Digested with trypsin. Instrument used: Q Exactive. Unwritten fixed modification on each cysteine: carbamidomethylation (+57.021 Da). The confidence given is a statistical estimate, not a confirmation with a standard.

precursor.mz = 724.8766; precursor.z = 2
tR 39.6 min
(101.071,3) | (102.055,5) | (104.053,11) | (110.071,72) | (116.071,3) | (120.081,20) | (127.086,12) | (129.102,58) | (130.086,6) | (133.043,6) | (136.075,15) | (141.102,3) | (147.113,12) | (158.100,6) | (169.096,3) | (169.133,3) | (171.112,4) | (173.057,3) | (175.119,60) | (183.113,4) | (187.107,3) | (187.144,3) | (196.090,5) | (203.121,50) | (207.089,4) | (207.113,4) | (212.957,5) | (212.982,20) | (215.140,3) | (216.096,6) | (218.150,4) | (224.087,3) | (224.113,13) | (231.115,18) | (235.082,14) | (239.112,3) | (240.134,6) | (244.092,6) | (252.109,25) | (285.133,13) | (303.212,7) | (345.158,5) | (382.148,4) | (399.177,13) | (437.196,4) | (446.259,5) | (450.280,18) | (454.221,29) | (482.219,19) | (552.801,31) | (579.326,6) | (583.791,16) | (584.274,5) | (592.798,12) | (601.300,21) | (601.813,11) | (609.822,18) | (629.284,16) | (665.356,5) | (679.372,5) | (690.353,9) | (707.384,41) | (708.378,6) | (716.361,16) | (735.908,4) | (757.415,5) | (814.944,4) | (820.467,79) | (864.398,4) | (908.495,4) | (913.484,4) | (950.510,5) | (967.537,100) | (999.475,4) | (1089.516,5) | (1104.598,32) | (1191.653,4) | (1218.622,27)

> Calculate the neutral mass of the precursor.
First m/z − 1.00728, then × 2: 1447.739 Da.

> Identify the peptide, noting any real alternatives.
#1 MVNHFIQEFKR	99%

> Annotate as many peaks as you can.
175.119 y1 +R, 303.212 y2 +K, 450.280 y3 +F, 579.326 y4 +E, 707.384 y5 +Q, 820.467 y6 +I, 967.537 y7 +F, 1104.598 y8 +H, 552.801 y8²⁺, 1218.622 y9 +N, 609.822 y9²⁺, 231.115 b2 +MV, 345.158 b3 +N, 482.219 b4 +H, 629.284 b5 +F, 999.475 b8 +IQE, 690.353 y5-NH3, 950.510 y7-NH3, 601.300 y9-NH3²⁺, 203.121 a2, 454.221 a4, 716.361 precursor-NH3²⁺, 224.113 int(NH-CO), 252.109 int(NH), 285.133 int(HF), 399.177 int(NHF), 101.071 imm Q, 102.055 imm E, 104.053 imm M, 110.071 imm H, 120.081 imm F

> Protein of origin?
Heat shock protein 70 (DPMN_194807, A0A9D4BG43), residues 764 to 774; number of other genes with the same peptide: 1.

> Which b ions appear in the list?
b2, b3, b4, b5 and b8.

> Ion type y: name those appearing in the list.
y1, y2, y3, y4, y5, y6, y7, y8 and y9.